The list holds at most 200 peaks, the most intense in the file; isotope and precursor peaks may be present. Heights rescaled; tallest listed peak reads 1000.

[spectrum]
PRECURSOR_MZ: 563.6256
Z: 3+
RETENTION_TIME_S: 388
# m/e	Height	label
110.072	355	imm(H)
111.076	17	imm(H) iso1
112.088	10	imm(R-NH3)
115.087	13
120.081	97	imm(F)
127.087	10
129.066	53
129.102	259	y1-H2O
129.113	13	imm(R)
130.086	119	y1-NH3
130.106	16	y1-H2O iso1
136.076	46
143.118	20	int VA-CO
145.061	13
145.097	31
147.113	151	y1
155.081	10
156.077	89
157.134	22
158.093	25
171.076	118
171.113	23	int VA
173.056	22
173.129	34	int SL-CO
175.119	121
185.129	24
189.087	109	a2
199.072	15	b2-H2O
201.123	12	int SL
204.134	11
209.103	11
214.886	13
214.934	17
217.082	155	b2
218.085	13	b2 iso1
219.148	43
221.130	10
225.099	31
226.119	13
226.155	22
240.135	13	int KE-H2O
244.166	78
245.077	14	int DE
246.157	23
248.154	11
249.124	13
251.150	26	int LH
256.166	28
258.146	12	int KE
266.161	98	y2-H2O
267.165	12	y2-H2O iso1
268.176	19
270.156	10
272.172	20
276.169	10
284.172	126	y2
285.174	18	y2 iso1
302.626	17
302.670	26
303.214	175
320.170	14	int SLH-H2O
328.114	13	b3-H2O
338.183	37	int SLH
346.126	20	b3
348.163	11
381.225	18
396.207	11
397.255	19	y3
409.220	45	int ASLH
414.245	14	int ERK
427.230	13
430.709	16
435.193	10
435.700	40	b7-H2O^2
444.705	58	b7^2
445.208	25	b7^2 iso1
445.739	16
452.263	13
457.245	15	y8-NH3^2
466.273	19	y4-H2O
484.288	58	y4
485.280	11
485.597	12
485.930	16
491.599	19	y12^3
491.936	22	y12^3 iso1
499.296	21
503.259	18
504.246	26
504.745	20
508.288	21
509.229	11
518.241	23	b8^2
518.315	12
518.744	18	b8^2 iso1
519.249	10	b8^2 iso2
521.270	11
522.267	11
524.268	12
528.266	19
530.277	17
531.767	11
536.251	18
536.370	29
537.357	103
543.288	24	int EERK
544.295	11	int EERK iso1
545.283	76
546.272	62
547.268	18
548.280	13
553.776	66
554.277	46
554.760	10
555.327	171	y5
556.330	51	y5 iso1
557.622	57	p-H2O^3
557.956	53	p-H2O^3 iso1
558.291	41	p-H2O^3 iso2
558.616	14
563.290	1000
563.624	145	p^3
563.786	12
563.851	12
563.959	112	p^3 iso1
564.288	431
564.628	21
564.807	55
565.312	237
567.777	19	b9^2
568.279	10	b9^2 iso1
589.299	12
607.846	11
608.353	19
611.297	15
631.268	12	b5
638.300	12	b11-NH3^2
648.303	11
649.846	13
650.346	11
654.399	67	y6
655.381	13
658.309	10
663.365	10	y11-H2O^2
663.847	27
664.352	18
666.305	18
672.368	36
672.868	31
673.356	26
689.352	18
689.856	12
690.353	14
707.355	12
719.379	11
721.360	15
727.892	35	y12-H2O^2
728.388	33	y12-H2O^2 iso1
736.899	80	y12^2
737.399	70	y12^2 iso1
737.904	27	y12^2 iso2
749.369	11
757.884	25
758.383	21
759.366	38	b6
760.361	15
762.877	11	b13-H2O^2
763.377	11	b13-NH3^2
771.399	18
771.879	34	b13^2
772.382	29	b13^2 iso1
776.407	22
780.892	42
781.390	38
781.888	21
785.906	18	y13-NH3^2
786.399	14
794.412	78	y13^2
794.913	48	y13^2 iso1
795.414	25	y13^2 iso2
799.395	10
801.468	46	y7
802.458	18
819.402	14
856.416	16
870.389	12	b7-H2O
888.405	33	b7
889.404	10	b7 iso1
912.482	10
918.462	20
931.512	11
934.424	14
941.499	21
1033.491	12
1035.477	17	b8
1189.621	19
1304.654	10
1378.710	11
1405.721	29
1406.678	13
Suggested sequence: TDEERKEFVASLHK - 0.99
Modified residues: none
Monoisotopic mass: 1687.8529 Da
Intensity explained: 44%
Bonds covered: 12 of 13
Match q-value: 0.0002
Precursor neutral mass: 1687.855 Da
Stretches of unproven order: E4-R5

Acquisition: The sample analysed here came from Brachypodium distachyon. The digest was prepared with trypsin. Acquired on Q Exactive HF with HCD.